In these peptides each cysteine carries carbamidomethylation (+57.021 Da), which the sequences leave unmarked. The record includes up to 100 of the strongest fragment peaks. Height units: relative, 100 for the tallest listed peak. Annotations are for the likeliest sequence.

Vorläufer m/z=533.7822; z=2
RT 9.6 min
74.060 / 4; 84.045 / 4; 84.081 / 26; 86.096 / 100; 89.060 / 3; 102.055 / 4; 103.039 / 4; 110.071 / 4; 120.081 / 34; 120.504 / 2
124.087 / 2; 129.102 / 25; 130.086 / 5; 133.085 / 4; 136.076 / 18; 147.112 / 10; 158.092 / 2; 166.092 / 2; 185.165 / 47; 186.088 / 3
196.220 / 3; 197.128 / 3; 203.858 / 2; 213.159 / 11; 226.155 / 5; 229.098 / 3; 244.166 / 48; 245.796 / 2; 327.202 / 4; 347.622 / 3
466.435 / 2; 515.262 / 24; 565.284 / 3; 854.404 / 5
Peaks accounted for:
- y1 +K, 147.112
- y2 +P, 244.166
- y7, 854.404
- b2 +LV, 213.159
- b3 +N, 327.202
- y1-H2O, 129.102
- y1-NH3, 130.086
- y2-H2O, 226.155
- a2, 185.165
- int. NA-CO, 158.092
- int. NA, 186.088
- Imm-K-NH3, 84.081
- Imm-L/I, 86.096
- Imm-F, 120.081
- Imm-Y, 136.076
Putative IDs:
#1 LVNAFYDPK 95%
PTMs: none
Mass error: +0.3 ppm
Bonds covered: 4 of 8
Observed mass: 1065.550 Da
Stretches of unproven order: L1-V2, A4-D7

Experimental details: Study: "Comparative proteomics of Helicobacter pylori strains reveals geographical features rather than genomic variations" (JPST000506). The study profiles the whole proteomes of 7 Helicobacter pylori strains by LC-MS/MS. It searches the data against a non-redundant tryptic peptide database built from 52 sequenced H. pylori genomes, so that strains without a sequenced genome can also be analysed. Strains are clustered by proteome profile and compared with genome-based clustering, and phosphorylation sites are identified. The sample: organism: Helicobacter pylori. The digesting enzyme was trypsin.